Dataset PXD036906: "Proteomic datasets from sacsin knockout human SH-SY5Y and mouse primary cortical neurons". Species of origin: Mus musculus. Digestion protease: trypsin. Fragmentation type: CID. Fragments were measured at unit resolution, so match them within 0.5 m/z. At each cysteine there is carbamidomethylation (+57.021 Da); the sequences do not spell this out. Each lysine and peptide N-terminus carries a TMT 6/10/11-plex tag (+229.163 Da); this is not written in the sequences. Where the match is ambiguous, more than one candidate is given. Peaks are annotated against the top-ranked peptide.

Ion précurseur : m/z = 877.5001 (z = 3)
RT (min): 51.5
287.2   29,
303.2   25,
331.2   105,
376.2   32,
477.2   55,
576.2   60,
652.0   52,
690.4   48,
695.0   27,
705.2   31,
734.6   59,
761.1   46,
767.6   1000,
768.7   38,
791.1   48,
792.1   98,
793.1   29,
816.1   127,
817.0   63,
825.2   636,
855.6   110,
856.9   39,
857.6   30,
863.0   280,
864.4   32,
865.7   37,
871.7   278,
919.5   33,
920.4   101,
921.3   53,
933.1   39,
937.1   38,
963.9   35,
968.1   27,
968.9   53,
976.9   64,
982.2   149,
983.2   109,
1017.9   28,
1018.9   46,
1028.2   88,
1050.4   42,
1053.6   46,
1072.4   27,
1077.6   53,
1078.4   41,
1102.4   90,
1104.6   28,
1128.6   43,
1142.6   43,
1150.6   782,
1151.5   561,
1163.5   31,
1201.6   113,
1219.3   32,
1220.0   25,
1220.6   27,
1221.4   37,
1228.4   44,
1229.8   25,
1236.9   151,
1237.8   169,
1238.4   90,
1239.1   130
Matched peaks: 376.2 [y1 +K] | 477.2 [y2 +T] | 576.2 [y3 +V] | 705.2 [y4 +E] | 792.1 [y5 +S] | 1050.4 [y7 +EE] | 1163.5 [y8 +L] | 825.2 [y10++ +QK] | 933.1 [y12++ +TD] | 1017.9 [y14++ +VA] | 1053.6 [y15++ +A] | 1102.4 [y16++ +P] | 1150.6 [y17++ +P] | 767.6 [y17+++] | 331.2 [b1 +T] | 982.2 [b8] | 855.6 [b12++] | 920.4 [b13++ +E] | 1028.2 [b15++ +SE] | 1077.6 [b16++ +V] | 816.1 [y10-H2O++] | 303.2 [a1] | 871.7 [p-H2O+++] | 793.1 [y5 iso1] | 983.2 [b8 iso1]
Best hit: TPPAVATDQKLEESEVTK (0.99)
Modifications: only the fixed ones; Chemical formula: C107[13C]12H199N24[15N]3O38; Mass error: +0.1 ppm; Explained intensity: 60%; Backbone bonds with an ion: 14 of 17; Protein: Protein piccolo (Pclo, Q9QYX7); Precursor neutral mass: 2629.478 Da; Residues whose order the peaks leave open: V5-A6, T7-D8, Q9-K10